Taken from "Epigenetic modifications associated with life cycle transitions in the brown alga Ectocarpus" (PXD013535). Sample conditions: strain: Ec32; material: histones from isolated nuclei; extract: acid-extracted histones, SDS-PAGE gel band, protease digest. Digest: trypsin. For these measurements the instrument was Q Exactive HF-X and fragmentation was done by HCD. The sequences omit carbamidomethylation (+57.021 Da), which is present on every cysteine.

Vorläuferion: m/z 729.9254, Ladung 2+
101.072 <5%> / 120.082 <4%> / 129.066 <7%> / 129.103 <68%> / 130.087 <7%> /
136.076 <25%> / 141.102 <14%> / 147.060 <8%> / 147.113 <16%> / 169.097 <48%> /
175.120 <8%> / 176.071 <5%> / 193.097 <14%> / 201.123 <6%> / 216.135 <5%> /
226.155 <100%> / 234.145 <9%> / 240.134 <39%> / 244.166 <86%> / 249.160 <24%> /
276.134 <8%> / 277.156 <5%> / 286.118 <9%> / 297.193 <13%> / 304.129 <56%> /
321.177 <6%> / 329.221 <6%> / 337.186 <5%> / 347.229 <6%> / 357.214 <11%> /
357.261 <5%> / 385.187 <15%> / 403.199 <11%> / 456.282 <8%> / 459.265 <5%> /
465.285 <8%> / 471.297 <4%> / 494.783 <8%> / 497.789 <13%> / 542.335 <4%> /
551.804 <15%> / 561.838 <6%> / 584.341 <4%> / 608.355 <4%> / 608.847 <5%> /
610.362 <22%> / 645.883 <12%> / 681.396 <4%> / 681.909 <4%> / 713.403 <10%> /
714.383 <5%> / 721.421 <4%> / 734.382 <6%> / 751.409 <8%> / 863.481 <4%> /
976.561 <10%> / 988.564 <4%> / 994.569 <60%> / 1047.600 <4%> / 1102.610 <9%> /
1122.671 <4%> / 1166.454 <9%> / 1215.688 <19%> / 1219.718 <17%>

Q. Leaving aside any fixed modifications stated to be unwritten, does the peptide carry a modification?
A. No.

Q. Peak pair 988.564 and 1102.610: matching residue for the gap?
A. It works out to 114.046, which fits asparagine (N) (residue mass 114.043).

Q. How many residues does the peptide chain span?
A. 15 amino acid residues.

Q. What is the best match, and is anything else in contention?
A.
#1 PAAPKPAGNIANLPK	99%

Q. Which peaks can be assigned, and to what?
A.
147.11: y_1
244.17: y_2
471.30: y_4
542.34: y_5
994.57: y_10
497.79: y_10++
1122.67: y_11
561.84: y_11++
1219.72: y_12
610.36: y_12++
645.88: y_13++
681.40: y_14++
169.10: b_2
240.13: b_3
337.19: b_4
465.29: b_5
459.27: b_10++
988.56: b_11
494.78: b_11++
1102.61: b_12
551.80: b_12++
1215.69: b_13
608.36: b_13++
129.10: y_1-H2O
130.09: y_1-NH3
226.16: y_2-H2O
141.10: a_2
721.42: precursor-NH3++
101.07: AG-CO internal
129.07: AG internal
297.19: APK internal